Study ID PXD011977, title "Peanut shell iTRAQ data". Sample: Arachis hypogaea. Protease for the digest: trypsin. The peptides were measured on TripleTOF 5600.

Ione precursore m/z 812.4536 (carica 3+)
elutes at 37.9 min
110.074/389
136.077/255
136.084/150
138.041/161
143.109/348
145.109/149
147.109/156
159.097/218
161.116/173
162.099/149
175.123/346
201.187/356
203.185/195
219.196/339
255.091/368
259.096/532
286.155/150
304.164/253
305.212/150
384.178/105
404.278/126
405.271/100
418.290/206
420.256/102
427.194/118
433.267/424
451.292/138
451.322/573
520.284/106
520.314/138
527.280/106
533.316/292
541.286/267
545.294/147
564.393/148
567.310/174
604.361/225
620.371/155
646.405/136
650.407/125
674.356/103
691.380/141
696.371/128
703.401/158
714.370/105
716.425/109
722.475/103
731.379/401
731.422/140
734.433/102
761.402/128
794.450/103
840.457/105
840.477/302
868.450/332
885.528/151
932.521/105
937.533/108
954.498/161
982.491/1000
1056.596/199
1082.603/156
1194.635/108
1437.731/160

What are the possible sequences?
(itraq8)-QSPGGHNVIWGLYSALK(itraq8)
How sure: 99%

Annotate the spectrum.
y1 (451.322), y2 (564.393), y4 (722.475), y5 (885.528), b1 (433.267), b5 (731.379), b6 (868.450), b7 (982.491), b8++ (541.286), b9 (1194.635), b11 (1437.731), b5-NH3 (714.370), a1 (405.271), a5 (703.401), a6 (840.457), a7 (954.498), imm Y (136.077), intact tag (305.212)

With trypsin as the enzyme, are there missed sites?
Zero.

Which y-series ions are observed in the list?
y1, y2, y4 and y5.

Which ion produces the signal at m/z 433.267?
At m/z 433.267: b1, corresponding to the first residue (Q), charge 1+.

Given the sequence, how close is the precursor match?
The expected m/z is 812.4600, making the error -7.9 ppm.